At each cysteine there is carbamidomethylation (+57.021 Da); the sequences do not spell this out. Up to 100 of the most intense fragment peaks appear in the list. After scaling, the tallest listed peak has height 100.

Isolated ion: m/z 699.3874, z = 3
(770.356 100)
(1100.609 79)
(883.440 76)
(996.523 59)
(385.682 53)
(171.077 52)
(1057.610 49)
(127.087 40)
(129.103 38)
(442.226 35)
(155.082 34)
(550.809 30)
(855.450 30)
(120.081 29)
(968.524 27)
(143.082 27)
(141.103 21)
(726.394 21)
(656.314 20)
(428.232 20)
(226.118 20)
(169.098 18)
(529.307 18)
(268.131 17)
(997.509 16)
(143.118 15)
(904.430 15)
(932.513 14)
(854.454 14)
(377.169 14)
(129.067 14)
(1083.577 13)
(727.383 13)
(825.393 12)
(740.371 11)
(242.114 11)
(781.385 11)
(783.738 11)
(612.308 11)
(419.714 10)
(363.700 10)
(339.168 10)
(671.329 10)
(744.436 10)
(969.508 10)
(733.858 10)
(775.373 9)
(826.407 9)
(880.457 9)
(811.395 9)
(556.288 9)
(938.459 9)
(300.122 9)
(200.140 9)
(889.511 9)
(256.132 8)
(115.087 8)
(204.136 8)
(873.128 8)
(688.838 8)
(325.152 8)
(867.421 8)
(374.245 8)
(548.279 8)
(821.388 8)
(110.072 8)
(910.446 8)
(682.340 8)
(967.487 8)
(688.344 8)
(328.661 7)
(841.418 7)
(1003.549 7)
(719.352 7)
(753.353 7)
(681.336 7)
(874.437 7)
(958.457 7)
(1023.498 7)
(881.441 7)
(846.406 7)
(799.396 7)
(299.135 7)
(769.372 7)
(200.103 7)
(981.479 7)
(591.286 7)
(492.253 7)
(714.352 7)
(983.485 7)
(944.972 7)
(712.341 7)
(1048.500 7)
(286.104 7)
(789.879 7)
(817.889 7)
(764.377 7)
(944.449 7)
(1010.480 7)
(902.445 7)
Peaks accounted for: y2 +GK (204.136), y4 +AV (374.245), y8 (744.436), y10 +ST (932.513), y11 +A (1003.549), y12 +P (1100.609), y12(2+) (550.809), b7 (656.314), b7(2+) (328.661), b8 +N (770.356), b8(2+) (385.682), b9 +I (883.440), b9(2+) (442.226), b10 +I (996.523), y1-18 (129.103), y12-17 (1083.577), b8-17(2+) (377.169), a9 (855.450), internal GAA (200.103), internal PAS (256.132)
Proposed sequence: DGRGAAQNIIPASTGAAK[+43.0058]AVGK, 30%; alternatively none of these, 70%

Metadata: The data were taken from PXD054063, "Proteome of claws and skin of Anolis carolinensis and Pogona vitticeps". Species in the dataset: Anolis carolinensis and Pogona vitticeps. Recorded for this sample: material: back skin. The proteins had been digested by trypsin. Spectra were acquired by HCD fragmentation; the instrument was Orbitrap Exploris 480.